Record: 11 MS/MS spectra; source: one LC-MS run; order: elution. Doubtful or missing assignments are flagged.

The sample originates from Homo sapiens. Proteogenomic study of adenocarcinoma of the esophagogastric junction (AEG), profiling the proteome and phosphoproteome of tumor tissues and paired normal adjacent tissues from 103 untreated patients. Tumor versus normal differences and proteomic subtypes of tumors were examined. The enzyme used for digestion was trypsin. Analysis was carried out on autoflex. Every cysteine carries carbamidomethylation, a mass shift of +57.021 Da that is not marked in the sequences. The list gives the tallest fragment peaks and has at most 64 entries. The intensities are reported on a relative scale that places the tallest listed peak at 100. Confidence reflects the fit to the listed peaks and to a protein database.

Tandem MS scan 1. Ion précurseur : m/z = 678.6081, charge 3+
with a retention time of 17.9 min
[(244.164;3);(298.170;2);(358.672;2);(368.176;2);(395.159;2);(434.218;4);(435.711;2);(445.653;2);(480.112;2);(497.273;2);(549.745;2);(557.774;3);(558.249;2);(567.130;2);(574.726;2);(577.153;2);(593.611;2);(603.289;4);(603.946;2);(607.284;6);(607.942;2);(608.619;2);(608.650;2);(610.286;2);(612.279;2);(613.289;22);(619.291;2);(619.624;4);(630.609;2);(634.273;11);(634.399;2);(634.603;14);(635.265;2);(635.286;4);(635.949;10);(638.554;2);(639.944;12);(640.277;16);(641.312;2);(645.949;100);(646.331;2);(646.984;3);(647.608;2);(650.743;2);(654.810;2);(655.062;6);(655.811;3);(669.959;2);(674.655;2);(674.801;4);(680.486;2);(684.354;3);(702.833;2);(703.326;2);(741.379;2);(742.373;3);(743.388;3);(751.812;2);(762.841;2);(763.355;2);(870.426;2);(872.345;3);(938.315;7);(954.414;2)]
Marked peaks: 434.218 = y3 +VCR | 684.354 = y5 +HL | 741.379 = y6 +G | 870.426 = y7 +E | 435.711 = y7 2+ | 763.355 = y13-H3PO4 2+ | 938.315 = b8-H3PO4 | 751.812 = b13-H3PO4 2+ | 645.949 = prec-H3PO4 3+
Candidate peptides:
1. S(ph)SRS(ph)VEDDKEGHLVCR, about even, 50%
2. SS(ph)RS(ph)VEDDKEGHLVCR, less likely, 30%
3. S(ph)S(ph)RSVEDDKEGHLVCR, less likely, 5%
Too few site-determining ions to place the modification firmly.
Protein match: Dual specificity protein kinase CLK3 (CLK3, P49761) | Measured neutral mass: 2032.802 Da

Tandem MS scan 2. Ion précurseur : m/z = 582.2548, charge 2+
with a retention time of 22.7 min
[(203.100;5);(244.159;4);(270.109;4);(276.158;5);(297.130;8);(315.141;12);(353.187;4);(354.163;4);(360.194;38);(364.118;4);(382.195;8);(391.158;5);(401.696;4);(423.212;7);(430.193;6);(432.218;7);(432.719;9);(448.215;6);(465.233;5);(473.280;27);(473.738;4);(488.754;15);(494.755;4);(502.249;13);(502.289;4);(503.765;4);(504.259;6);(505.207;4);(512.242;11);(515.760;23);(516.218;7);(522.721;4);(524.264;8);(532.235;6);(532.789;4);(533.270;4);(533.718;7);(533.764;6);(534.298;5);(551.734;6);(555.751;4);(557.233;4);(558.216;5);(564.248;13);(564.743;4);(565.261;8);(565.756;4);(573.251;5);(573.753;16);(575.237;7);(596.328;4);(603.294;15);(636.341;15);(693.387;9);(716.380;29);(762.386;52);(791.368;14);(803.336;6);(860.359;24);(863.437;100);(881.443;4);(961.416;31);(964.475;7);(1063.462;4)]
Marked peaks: 360.194 = y3 +ANR | 473.280 = y4 +I | 636.341 = y5 +Y | 803.336 = y6 +S(ph) | 860.359 = y7 +G | 961.416 = y8 +T | 203.100 = b2 +TT | 353.187 = y6-H3PO4 2+ | 762.386 = y7-H3PO4 | 863.437 = y8-H3PO4 | 432.218 = y8-H3PO4 2+ | 964.475 = y9-H3PO4 | 522.721 = y9-H2O 2+ | 430.193 = b5-H3PO4 | 533.270 = prec-H3PO4 2+ | 573.251 = prec-H2O 2+
Candidate peptides:
1. TTTGS(ph)YIANR, almost certain, 99%
Mods: phosphorylation on S5 | Error: -5.9 ppm | Protein match: Proteasome subunit beta type-6 (PSMB6, P28072) | Measured neutral mass: 1162.495 Da | Order taken from the database: A8-R10

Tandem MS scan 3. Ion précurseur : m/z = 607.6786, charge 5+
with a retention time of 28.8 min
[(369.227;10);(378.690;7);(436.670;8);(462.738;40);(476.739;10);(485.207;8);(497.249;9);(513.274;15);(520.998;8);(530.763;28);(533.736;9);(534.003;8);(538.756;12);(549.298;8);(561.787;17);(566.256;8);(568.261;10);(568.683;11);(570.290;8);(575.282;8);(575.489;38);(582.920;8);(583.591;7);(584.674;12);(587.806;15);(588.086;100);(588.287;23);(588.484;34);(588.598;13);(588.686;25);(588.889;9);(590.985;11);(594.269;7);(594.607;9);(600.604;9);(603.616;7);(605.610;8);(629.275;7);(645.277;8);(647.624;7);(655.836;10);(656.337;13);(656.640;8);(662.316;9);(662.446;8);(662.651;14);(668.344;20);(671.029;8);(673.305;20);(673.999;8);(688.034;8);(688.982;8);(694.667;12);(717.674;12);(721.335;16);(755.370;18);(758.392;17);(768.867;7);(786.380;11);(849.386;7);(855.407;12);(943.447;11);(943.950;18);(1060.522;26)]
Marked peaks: 668.344 = y5 | 755.370 = y6 +S | 1060.522 = y9 +PAH | 530.763 = y9 2+ | 655.836 = y11 2+ +HL | 605.610 = y15 3+ | 943.447 = y16 2+ +A | 662.316 = y17 3+ +V | 694.667 = y18 3+ +P | 513.274 = b4 | 673.305 = b5 +C | 786.380 = b6 +I | 855.407 = b7-H3PO4 | 476.739 = b8-H3PO4 2+ | 566.256 = b9-H2O 2+ | 561.787 = b10-H3PO4 2+ | 758.392 = a6 | 588.086 = prec-H3PO4 5+ | 588.287 = prec-H3PO4 5+ isotope | 588.484 = prec-H3PO4 5+ 2nd isotope | 588.686 = prec-H3PO4 5+ 3rd isotope | 656.337 = y11 2+ isotope | 662.651 = y17 3+ isotope | 943.950 = y16 2+ isotope
Candidate peptides:
1. RLNECIS(ph)PVANEM(ox)NHLPAHSHDLQR, highly likely, 90%
Mods: phosphorylation on S7 and oxidation on M13 | Error: -4.4 ppm | Protein match: Nuclear autoantigen Sp-100 (SP100, P23497) | Measured neutral mass: 3033.357 Da | Order taken from the database: R1-E4, N11-N14, H15-L16, P17-H19, H21-R25

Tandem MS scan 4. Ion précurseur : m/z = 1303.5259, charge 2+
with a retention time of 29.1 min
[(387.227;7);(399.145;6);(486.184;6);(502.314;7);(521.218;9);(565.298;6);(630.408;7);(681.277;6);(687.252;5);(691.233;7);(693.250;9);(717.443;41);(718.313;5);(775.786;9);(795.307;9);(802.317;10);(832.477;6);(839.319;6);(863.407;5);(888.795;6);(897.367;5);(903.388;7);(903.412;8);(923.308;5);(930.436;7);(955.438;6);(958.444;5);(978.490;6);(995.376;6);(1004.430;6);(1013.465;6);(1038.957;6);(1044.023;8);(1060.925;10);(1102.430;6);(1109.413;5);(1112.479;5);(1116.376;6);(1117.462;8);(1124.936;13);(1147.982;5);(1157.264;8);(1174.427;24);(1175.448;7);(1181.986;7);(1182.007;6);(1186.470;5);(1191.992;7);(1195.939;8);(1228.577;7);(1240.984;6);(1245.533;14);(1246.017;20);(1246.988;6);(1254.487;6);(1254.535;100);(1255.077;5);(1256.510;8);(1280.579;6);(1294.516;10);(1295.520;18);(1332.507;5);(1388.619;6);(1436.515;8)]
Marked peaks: 502.314 = y4 | 630.408 = y5 +K | 717.443 = y6 +S | 832.477 = y7 +D | 863.407 = y14 2+ | 1004.430 = y16 2+ +S(ph)D | 1109.413 = b19 2+ | 1388.619 = y12-H2O | 955.438 = y16-H3PO4 2+ | 1181.986 = y20-H2O 2+ | 1102.430 = b10-H3PO4 | 1124.936 = b20-H3PO4 2+ | 1254.535 = prec-H3PO4 2+ | 1294.516 = prec-H2O 2+
Candidate peptides:
1. (pyro)-QNGSNDS(ph)DRYSDNEEDSKIELK, about even, 55%
2. (pyro)-QNGSNDSDRYS(ph)DNEEDSKIELK, less likely, 35%
Too few site-determining ions to place the modification firmly.
Protein match: Lamina-associated polypeptide 2, isoforms beta/gamma (TMPO, P42167) | Measured neutral mass: 2605.037 Da

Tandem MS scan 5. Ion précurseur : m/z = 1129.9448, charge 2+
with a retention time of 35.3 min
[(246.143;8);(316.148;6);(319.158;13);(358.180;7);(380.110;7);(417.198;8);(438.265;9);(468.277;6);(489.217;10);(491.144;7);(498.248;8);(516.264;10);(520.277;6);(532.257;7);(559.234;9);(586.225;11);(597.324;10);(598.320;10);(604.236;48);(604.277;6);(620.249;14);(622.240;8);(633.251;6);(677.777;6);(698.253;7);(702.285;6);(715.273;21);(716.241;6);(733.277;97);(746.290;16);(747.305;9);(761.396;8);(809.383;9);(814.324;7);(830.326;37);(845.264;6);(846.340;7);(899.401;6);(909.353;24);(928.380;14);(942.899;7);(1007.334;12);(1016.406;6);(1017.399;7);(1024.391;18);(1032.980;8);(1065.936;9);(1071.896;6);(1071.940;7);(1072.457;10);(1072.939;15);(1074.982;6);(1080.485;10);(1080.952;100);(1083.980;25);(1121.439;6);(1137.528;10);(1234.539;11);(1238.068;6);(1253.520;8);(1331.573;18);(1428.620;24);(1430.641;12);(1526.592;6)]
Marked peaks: 319.158 = y3 +DGK | 620.249 = y6 +GED | 1007.334 = y9 +YGS(ph) | 715.273 = y13 2+ | 1526.592 = y14 +P | 489.217 = b4 | 604.236 = b5 +D | 733.277 = b6 +E | 830.326 = b7 +P | 1137.528 = b10 +PPL | 746.290 = y8-H3PO4 | 909.353 = y9-H3PO4 | 1024.391 = y10-H3PO4 | 1331.573 = y13-H3PO4 | 1428.620 = y14-H3PO4 | 586.225 = b5-H2O | 716.241 = b6-NH3 | 1234.539 = b11-H2O | 1080.952 = prec-H3PO4 2+ | 1121.439 = prec-NH3 2+ | 491.144 = internal-DMDE | 520.277 = internal-PPPLD
Candidate peptides:
1. KNDMDEPPPLDYGS(ph)GEDDGK, highly likely, 90%
Mods: phosphorylation on S14 | Error: +1.2 ppm | Protein match: Chromodomain-helicase-DNA-binding protein 3 (CHD3, Q12873) | Measured neutral mass: 2257.875 Da | Order taken from the database: K1-M4, P8-L10, Y12-S14, G15-D17, D18-K20

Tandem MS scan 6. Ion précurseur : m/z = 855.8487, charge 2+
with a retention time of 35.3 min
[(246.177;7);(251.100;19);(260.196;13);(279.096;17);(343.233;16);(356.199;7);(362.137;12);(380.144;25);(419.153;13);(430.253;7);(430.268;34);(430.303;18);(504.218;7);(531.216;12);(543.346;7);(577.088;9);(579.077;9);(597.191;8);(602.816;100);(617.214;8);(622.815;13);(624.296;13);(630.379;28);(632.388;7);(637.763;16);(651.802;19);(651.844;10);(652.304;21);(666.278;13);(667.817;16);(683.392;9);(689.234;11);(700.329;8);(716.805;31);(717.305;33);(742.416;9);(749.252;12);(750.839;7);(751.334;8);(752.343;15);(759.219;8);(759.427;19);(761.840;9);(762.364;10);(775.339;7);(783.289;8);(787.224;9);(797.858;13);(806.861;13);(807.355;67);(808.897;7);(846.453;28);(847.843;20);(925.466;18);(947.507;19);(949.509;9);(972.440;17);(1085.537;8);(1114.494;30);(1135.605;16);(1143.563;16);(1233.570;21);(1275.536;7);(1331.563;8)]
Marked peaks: 246.177 = y2 +VK | 343.233 = y3 +P | 430.268 = y4 +S | 543.346 = y5 +L | 630.379 = y6 +S | 759.427 = y7 +E | 846.453 = y8 +S | 947.507 = y9 +T | 1114.494 = y10 +S(ph) | 637.763 = y11 2+ +C | 1331.563 = y12 +G | 666.278 = y12 2+ | 716.805 = y13 2+ +T | 279.096 = b2 +DY | 380.144 = b3 +T | 597.191 = b5 +GC | 1233.570 = y12-H3PO4 | 667.817 = y13-H3PO4 2+ | 362.137 = b3-H2O | 419.153 = b4-H2O | 251.100 = a2 | 806.861 = prec-H3PO4 2+ | 717.305 = y13 2+ isotope
Candidate peptides:
1. DYTGCS(ph)TSESLSPVK, highly likely, 95%
Mods: phosphorylation on S6 | Error: -1.6 ppm | Protein match: Myelin protein zero-like protein 1 (MPZL1, O95297) | Measured neutral mass: 1709.683 Da | Order taken from the database: D1-Y2, V14-K15

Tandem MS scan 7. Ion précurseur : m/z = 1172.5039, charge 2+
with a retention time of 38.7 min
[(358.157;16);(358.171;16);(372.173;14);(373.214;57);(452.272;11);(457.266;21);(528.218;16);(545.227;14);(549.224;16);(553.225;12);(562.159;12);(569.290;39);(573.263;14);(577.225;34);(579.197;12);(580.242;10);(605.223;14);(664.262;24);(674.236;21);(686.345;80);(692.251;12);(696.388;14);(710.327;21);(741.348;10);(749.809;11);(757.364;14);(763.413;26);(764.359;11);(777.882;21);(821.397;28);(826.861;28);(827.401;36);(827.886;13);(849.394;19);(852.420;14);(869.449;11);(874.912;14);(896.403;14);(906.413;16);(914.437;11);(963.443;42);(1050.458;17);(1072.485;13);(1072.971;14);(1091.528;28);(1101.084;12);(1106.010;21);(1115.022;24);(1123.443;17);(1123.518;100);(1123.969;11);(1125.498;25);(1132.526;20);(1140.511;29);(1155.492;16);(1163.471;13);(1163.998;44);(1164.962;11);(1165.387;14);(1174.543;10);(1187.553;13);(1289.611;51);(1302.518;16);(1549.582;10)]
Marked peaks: 373.214 = y3 +PTR | 686.345 = y6 +PSE | 849.394 = y7 +Y | 906.413 = y8 +G | 963.443 = y9 +G | 1091.528 = y10 +Q | 1289.611 = y12 +PT | 826.861 = y15 2+ +PVS(ph) | 605.223 = b5 | 692.251 = b6 +S | 1174.543 = y11-H2O | 777.882 = y15-H3PO4 2+ | 821.397 = y16-H3PO4 2+ | 674.236 = b6-H2O | 1155.492 = b11-H3PO4 | 577.225 = a5 | 1123.518 = prec-H3PO4 2+ | 1163.471 = prec-H2O 2+ | 1163.998 = prec-NH3 2+ | 358.157 = internal-DEL
Candidate peptides:
1. SCDELSPVS(ph)PTQGGYPSEPTR, highly likely, 90%
Mods: phosphorylation on S9 | Error: +8.8 ppm | Protein match: Protein TANC2 (TANC2, Q9HCD6) | Measured neutral mass: 2342.993 Da | Order taken from the database: S1-L5, P7-S9, P10-T11, P16-E18, P19-R21

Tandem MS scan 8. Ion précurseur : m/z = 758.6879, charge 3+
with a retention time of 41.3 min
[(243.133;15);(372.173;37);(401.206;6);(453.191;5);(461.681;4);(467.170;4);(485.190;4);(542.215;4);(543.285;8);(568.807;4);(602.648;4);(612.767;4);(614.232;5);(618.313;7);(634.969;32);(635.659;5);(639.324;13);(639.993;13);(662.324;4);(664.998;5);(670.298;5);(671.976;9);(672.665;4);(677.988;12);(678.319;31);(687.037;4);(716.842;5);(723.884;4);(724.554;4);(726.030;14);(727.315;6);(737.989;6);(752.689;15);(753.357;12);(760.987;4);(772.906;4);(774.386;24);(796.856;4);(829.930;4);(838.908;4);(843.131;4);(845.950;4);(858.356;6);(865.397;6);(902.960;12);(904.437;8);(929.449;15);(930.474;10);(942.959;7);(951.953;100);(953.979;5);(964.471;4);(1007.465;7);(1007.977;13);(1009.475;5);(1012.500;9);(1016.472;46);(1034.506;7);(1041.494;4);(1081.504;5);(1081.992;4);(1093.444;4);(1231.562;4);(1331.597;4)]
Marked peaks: 929.449 = y8 | 774.386 = y13 2+ | 838.908 = y14 2+ +E | 951.953 = y16 2+ +PE | 634.969 = y16 3+ | 1016.472 = y17 2+ +E | 677.988 = y17 3+ | 243.133 = b2 +LE | 372.173 = b3 +E | 727.315 = b6 +PEE | 1012.500 = y9-H3PO4 | 1093.444 = y9-NH3 | 902.960 = y16-H3PO4 2+ | 942.959 = y16-H2O 2+ | 1007.465 = y17-H2O 2+ | 1034.506 = b9-NH3 | 726.030 = prec-H3PO4 3+ | 752.689 = prec-H2O 3+
Candidate peptides:
1. LEEPEEPKVLT(ph)PEEQLADK, highly likely, 90%
Mods: phosphorylation on T11 | Error: -13.1 ppm | Protein match: Eukaryotic translation initiation factor 3 subunit J (EIF3J, O75822) | Measured neutral mass: 2273.042 Da | Order taken from the database: L1-E2, P4-E5, P7-T11, P12-K19

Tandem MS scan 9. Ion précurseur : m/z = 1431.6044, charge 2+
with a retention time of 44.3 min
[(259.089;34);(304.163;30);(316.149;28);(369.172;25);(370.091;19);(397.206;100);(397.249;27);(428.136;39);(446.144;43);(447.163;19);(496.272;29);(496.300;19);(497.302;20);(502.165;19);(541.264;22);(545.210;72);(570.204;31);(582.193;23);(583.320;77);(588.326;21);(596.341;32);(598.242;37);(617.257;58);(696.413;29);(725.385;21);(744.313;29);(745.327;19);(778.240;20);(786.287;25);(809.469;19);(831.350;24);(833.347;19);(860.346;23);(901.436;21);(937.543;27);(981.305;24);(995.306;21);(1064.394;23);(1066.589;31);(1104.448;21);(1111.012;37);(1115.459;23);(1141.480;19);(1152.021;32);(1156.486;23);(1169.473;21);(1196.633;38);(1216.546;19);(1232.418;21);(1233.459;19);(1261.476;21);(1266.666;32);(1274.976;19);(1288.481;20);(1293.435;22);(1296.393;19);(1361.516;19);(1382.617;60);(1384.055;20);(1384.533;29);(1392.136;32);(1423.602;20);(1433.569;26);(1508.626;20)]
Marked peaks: 397.249 = y3 +HIK | 583.320 = y5 +GE | 696.413 = y6 +L | 937.543 = y8 +QL | 1066.589 = y9 +E | 1266.666 = y11 +AE | 446.144 = b4 | 545.210 = b5 +V | 744.313 = b7 +AQ | 831.350 = b8 +S | 1261.476 = b12 | 1115.459 = y20-NH3 2+ | 428.136 = b4-H2O | 598.242 = b6-H2O | 1382.617 = prec-H3PO4 2+
Candidate peptides:
1. DSDQVAQSDGEES(ph)PAAEEQLLGEHIK, highly likely, 85%
Mods: phosphorylation on S13 | Error: -10.4 ppm | Protein match: Protein transport protein Sec31A (SEC31A, O94979) | Measured neutral mass: 2861.194 Da | Order taken from the database: D1-Q4, A6-Q7, D9-E12, S13-A15, A16-E17, Q19-L20, G22-E23, H24-K26

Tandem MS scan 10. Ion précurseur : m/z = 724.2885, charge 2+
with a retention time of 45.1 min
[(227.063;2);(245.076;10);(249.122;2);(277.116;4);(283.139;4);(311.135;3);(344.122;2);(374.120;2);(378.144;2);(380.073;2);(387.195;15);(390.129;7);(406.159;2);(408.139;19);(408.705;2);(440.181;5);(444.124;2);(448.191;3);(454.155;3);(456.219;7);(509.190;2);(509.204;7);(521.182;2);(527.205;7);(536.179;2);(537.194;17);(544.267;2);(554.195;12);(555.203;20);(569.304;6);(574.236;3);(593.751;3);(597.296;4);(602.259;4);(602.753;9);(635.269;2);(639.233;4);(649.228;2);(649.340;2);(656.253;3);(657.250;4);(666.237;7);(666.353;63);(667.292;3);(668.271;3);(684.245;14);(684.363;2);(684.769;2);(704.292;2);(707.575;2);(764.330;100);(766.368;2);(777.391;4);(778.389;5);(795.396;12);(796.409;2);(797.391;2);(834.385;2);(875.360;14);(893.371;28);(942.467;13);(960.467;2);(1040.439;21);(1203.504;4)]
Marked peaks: 387.195 = y3 +PDR | 554.195 = y4 +S(ph) | 764.330 = y6 +PI | 893.371 = y7 +E | 1040.439 = y8 +F | 1203.504 = y9 +Y | 602.259 = y9 2+ | 245.076 = b2 +ED | 408.139 = b3 +Y | 555.203 = b4 +F | 684.245 = b5 +E | 456.219 = y4-H3PO4 | 536.179 = y4-H2O | 569.304 = y5-H3PO4 | 666.353 = y6-H3PO4 | 795.396 = y7-H3PO4 | 875.360 = y7-H2O | 942.467 = y8-H3PO4 | 227.063 = b2-H2O | 390.129 = b3-H2O | 537.194 = b4-H2O | 666.237 = b5-H2O | 656.253 = a5 | 249.122 = internal-FE-CO | 277.116 = internal-FE | 378.144 = internal-PIS(ph) | 440.181 = internal-YFE
Candidate peptides:
1. EDYFEPIS(ph)PDR, almost certain, 99%
Mods: phosphorylation on S8 | Error: -5.5 ppm | Protein match: Protein virilizer homolog (VIRMA, Q69YN4) | Measured neutral mass: 1446.562 Da | Order taken from the database: E1-D2, P6-I7, P9-R11

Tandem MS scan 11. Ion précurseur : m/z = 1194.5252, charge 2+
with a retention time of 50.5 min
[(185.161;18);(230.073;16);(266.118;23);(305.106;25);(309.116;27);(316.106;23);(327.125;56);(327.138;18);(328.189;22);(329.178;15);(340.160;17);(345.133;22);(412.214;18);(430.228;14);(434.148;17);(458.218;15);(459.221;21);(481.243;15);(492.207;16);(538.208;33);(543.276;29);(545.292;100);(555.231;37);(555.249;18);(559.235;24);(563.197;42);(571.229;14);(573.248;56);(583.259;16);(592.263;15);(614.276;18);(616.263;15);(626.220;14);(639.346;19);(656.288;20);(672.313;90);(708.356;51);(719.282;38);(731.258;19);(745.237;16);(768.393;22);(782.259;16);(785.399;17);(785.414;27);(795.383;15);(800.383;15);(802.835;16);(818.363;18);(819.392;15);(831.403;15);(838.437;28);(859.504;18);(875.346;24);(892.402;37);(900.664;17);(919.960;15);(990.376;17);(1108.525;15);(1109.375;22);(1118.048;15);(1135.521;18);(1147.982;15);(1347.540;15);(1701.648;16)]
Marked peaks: 545.292 = y5 | 708.356 = y6 +Y | 875.346 = y7 +S(ph) | 990.376 = y8 +D | 1347.540 = y11 +DEL | 345.133 = b3 +ESQ | 458.218 = b4 +I | 573.248 = b5 +D | 672.313 = b6 +V | 785.399 = b7 +L | 430.228 = y4-H2O | 892.402 = y8-H3PO4 | 327.125 = b3-H2O | 555.249 = b5-H2O | 329.178 = internal-SQI
Candidate peptides:
1. ESQIDVLQQDELDS(ph)YPDSVK, highly likely, 90%
Mods: phosphorylation on S14 | Error: -2.5 ppm | Protein match: Nectin-3 (NECTIN3, Q9NQS3) | Measured neutral mass: 2387.036 Da | Order taken from the database: E1-Q3, D10-L12, P16-K20